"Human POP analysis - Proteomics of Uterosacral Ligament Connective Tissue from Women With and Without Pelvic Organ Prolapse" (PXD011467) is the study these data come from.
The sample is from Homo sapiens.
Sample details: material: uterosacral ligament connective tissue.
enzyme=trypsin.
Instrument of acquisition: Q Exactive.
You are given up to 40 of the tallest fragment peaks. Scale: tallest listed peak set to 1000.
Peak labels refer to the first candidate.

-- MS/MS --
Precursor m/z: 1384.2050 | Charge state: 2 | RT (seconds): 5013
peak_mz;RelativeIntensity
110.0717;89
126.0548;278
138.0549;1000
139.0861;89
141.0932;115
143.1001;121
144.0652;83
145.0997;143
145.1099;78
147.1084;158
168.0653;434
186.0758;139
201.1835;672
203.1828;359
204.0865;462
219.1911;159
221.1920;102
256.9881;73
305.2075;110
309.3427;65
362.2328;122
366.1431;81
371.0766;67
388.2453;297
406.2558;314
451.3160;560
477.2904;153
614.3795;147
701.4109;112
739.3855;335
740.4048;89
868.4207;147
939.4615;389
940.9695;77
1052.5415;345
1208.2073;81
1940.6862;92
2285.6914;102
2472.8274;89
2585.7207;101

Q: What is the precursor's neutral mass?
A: Take the m/z, subtract 1.00728, multiply what remains by 2, and you get 2766.395 Da.

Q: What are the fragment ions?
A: {"451.3160": "y1 +K[+304.2054]", "614.3795": "y2 +Y", "701.4109": "y3 +S", "406.2558": "b1 +[+304.2054]-T", "477.2904": "b2 +A", "739.3855": "b4 +FD", "868.4207": "b5 +E", "939.4615": "b6 +A", "1052.5415": "b7 +I", "305.2075": "intact tag"}

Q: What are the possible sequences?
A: [+304.2054]-TAFDEAIAELDTLNEESYK[+304.2054]
Posterior probability: 0.99
Alternatives: none found

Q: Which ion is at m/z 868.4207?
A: Assignment for m/z 868.4207: b5, i.e. the first 5 residues (TAFDE), charge 1+.